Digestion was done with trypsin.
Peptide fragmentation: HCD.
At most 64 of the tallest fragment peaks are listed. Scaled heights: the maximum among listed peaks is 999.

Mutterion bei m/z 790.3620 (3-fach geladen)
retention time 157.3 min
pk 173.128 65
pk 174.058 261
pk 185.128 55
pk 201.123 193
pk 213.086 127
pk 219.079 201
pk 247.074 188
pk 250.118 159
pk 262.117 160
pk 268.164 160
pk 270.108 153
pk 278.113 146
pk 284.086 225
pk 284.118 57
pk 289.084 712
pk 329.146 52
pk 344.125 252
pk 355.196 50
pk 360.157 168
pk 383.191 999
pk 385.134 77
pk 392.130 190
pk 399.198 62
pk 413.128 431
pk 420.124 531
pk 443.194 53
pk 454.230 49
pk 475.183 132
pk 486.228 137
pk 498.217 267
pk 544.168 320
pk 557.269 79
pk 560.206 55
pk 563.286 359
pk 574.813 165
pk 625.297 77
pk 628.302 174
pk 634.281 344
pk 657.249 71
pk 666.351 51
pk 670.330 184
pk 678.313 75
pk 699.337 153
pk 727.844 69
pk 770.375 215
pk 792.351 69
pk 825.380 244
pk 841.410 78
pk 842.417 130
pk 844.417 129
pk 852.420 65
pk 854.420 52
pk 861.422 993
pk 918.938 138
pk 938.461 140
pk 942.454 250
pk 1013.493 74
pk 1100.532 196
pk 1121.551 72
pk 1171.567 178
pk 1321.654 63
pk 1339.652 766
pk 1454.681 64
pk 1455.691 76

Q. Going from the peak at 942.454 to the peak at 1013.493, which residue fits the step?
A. The spacing of 71.039 matches alanine (A), whose residue mass is 71.037.

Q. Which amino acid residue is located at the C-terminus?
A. Lysine (K)

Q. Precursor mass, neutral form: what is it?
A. 2368.064 Da, i.e. (m/z − 1.00728) × 3.

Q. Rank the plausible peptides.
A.
  [+42.0106]-MDMLDPGLDPAASATAAAAASHDK | confident, 99%

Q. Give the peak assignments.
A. b(1)+ at 174.058; internal DP at 213.086; internal DM-CO at 219.079; internal DM at 247.074; internal PGL at 268.164; internal DPG at 270.108; b(2)+ at 289.084; internal DML at 360.157; internal LDPG at 383.191; a(3)+ at 392.130; y(3)+ at 399.198; b(3)+ at 420.124; internal DMLD at 475.183; y(4)+ at 486.228; y(5)+ at 557.269; y(6)+ at 628.302; y(15)++ at 670.330; y(7)+ at 699.337; y(16)++ at 727.844; y(8)+ at 770.375; y(9)+ at 841.410; y(19)-H2O++ at 852.420; y(19)++ at 861.422; y(20)++ at 918.938; y(10)+ at 942.454; y(11)+ at 1013.493; y(12)+ at 1100.532; y(13)+ at 1171.567; y(15)-H2O+ at 1321.654; y(15)+ at 1339.652; y(16)+ at 1454.681; y(16)+ isotope at 1455.691